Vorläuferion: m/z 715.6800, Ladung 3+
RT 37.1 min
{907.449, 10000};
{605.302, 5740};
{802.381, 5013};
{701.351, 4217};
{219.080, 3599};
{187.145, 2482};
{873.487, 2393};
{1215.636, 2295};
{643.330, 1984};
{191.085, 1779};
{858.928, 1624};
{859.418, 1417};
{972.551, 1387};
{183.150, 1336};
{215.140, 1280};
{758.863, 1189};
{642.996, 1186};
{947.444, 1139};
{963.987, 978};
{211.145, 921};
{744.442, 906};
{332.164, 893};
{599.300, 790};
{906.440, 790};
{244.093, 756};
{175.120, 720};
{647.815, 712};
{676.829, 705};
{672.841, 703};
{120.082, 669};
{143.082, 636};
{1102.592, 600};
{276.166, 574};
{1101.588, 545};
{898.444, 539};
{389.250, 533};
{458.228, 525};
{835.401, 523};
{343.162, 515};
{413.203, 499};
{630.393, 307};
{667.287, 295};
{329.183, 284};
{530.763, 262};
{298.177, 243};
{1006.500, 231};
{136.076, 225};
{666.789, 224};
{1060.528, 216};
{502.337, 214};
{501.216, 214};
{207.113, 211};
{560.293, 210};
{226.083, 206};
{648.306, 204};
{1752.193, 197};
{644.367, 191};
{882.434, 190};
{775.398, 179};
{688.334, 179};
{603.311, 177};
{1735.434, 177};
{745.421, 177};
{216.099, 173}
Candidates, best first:
- SMLPLSDGPEGSSSRPQMIR - probable, 90%
Elemental formula: C88H149N27O31S2
Monoisotopic mass: 2144.0354 Da
Explained intensity: 61%
Cleavages seen: 9 of 19
Protein's organism: Homo sapiens
Measured neutral mass: 2144.018 Da
Order taken from the database: S1-M2, E10-I19
Fragment assignments: y17++ 907.45; y17+++ 605.30; y15++ 802.38; y13++ 701.35; b2+ 219.08; y18+++ isotope 643.33; a2+ 191.09; y16++ 858.93; LP-CO internal 183.15; y14++ 758.86; y18+++ 643.00; y18++ 963.99; LP internal 211.15; b3+ 332.16; y1+ 175.12; y12++ 672.84; b9+ 898.44; PLSD internal 413.20; PLS internal 298.18

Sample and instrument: The sample comes from Homo sapiens. Fragmentation type: HCD.